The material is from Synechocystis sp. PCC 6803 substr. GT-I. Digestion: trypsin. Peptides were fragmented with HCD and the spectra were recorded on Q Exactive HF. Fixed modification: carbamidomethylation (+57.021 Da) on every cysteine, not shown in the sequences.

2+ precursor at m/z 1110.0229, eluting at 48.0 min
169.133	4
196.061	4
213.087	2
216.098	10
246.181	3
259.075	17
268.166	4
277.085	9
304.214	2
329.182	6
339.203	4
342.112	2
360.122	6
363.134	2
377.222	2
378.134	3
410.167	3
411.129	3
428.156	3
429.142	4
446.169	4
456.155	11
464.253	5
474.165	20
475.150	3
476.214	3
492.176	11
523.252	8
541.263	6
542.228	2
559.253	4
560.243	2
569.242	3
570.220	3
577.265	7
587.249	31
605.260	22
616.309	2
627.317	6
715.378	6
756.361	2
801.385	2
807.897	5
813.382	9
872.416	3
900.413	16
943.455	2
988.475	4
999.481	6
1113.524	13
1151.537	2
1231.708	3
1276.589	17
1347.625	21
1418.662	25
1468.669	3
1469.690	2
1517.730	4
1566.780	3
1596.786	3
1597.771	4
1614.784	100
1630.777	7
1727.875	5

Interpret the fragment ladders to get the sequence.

The neutral mass calculated from the precursor m/z 1110.0229 and charge 2+ is 2218.031 Da.

For the y series, read from the C-terminus and start from water plus a proton (19.018):
y2 246.181: +227.163 = a gap that fits K + V (order open)
y3 377.222: +131.041 = M
y4 464.253: +87.031 = S
y5 627.317: +163.064 = Y
y6 756.361: +129.044 = E
y7 813.382: +57.021 = G
y8 900.413: +87.031 = S
y9 999.481: +99.068 = V
y10 1113.524: +114.043 = N
y11 1276.589: +163.065 = Y
y12 1347.625: +71.036 = A
y13 1418.662: +71.037 = A
y14 1517.730: +99.068 = V
y15 1614.784: +97.054 = P
y16 1727.875: +113.091 = L/I
Delta (MH+ - last y): 491.16 = a gap of unknown composition

Here is the b series, read from the N-terminus and starting from a proton (1.007):
b2 277.085: +276.078 = a gap that fits E + M(+15.99) (order open)
b3 378.134: +101.049 = T
b4 492.176: +114.042 = N
b5 605.260: +113.084 = L/I
b7 801.385: +196.125 = a gap that fits P + V (order open)
b8 872.416: +71.031 = A
b9 943.455: +71.039 = A

Together the steps give <gap 276.078>TNLPVAAYNVSGEYSM<gap 227.163>, with each open stretch written as its mass. L stands for leucine or isoleucine, which have the same mass.

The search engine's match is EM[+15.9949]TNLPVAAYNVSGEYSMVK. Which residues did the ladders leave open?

276.078: EM[+15.9949], 276.078 by calculation
227.163: VK, 227.163 by calculation
The whole peptide comes to 2218.029 Da, against 2218.031 measured.

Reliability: 99%
Fragment assignments:
246.18	y2
377.22	y3
464.25	y4
627.32	y5
756.36	y6
813.38	y7
900.41	y8
999.48	y9
1113.52	y10
1276.59	y11
1347.63	y12
1418.66	y13
1517.73	y14
1614.78	y15
807.90	y15^2
1727.88	y16
277.09	b2
378.13	b3
492.18	b4
605.26	b5
801.39	b7
872.42	b8
943.46	b9
1596.79	y15-18
1597.77	y15-17
213.09	b2-64
259.08	b2-18
360.12	b3-18
474.17	b4-18
475.15	b4-17
541.26	b5-64
587.25	b5-18
577.27	a5
216.10	int. TN
268.17	int. PVA
329.18	int. TNL
339.20	int. PVAA
363.13	int. M[+15.9949]TN
476.21	int. M[+15.9949]TNL
616.31	int. PVAAYN